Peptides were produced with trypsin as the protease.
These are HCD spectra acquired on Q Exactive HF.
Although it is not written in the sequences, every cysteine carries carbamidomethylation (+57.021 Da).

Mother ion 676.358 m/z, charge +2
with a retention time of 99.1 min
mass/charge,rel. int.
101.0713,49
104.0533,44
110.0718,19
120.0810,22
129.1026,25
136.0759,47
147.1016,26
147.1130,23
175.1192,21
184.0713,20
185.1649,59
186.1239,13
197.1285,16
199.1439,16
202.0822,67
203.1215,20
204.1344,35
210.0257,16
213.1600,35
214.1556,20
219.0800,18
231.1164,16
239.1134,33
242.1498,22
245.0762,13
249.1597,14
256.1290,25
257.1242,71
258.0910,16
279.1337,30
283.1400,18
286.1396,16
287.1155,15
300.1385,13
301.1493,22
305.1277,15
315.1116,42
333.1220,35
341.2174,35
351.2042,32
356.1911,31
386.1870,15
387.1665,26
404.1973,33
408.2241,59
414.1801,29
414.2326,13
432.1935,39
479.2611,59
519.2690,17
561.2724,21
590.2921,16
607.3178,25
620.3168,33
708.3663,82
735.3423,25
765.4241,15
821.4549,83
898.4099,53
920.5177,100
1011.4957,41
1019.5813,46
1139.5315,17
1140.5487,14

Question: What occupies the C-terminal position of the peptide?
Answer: Lysine (K).

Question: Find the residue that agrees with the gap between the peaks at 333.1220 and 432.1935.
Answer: The spacing of 99.0715 matches valine (V), whose residue mass is 99.0684.

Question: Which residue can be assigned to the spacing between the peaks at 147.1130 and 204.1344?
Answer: Peak-to-peak difference 57.0214; matches glycine (G), residue mass 57.0215.

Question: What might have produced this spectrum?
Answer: GGSMVVLTQAGFGK, probability 99%

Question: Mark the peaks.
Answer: 147.1130 [y1], 204.1344 [y2], 351.2042 [y3], 408.2241 [y4], 479.2611 [y5], 607.3178 [y6], 708.3663 [y7], 821.4549 [y8], 920.5177 [y9], 1019.5813 [y10], 202.0822 [b3], 333.1220 [b4], 432.1935 [b5], 129.1026 [y1-H2O], 186.1239 [y2-H2O], 590.2921 [y6-NH3], 184.0713 [b3-H2O], 315.1116 [b4-H2O], 414.1801 [b5-H2O], 305.1277 [a4], 404.1973 [a5], 185.1649 [internal-VL-CO], 199.1439 [internal-VV], 203.1215 [internal-MV-CO], 213.1600 [internal-VL], 219.0800 [internal-SM], 231.1164 [internal-MV], 257.1242 [internal-QAG], 283.1400 [internal-TQA-H2O], 301.1493 [internal-TQA], 414.2326 [internal-LTQA], 101.0713 [imm Q], 104.0533 [imm M], 120.0810 [imm F]

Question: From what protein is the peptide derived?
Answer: Uncharacterized protein (CHLRE_07g321400v5, A0A2K3DJ22), residues 246 to 259.